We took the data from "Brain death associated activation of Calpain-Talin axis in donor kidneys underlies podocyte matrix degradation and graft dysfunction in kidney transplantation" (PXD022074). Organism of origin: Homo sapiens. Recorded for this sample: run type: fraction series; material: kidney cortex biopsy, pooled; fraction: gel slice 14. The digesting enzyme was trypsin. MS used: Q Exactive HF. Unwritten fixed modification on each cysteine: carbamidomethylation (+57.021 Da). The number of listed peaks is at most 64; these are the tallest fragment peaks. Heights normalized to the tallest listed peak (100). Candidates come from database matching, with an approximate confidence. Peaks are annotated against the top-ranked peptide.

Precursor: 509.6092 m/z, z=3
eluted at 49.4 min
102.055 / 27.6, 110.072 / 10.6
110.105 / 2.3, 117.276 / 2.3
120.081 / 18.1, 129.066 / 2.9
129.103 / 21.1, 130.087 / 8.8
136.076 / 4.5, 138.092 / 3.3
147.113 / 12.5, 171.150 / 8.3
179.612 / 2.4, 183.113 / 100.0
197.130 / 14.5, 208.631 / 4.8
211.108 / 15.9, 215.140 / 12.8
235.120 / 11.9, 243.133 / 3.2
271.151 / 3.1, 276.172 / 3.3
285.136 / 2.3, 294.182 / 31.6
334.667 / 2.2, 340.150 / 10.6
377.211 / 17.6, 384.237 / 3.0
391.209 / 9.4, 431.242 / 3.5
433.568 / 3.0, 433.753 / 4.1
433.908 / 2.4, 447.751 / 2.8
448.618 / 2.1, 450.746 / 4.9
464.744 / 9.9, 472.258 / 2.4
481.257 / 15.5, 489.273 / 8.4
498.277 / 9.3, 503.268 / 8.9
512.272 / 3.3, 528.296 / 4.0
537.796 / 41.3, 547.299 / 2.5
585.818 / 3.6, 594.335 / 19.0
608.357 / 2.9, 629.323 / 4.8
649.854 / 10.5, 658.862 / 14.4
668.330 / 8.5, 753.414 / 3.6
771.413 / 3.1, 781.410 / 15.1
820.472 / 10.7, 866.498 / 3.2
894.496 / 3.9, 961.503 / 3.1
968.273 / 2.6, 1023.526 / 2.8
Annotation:
- y1, 147.11
- y2, 294.18
- y3, 431.24
- y4, 528.30
- y7, 961.50
- y7(2+), 481.26
- y8(2+), 537.80
- y9(2+), 594.34
- y10(2+), 658.86
- b2, 211.11
- b3, 340.15
- y1-H2O, 129.10
- y1-NH3, 130.09
- y2-H2O, 276.17
- y10-H2O(2+), 649.85
- a2, 183.11
- EI-CO internal, 215.14
- PH internal, 235.12
- EI internal, 243.13
- NR internal, 271.15
- HF internal, 285.14
- LNR internal, 384.24
- LNRY internal, 547.30
- imm E, 102.06
- imm H, 110.07
- imm F, 120.08
- imm Y, 136.08
Putative peptide: (pyro)-QVEILNRYPHFK
Assignment confidence: high, 99%
Modified residues: cyclisation to pyroglutamate on the N-terminus; Elemental formula: C72H107N19O18; Precursor mass error: +1.1 ppm; Bond coverage: 8 of 11; From protein: Epoxide hydrolase 1 (EPHX1, P07099); Species: Homo sapiens; Measured neutral mass: 1525.806 Da; Order not fixed by the main ion series: Q1-V2, N6-Y8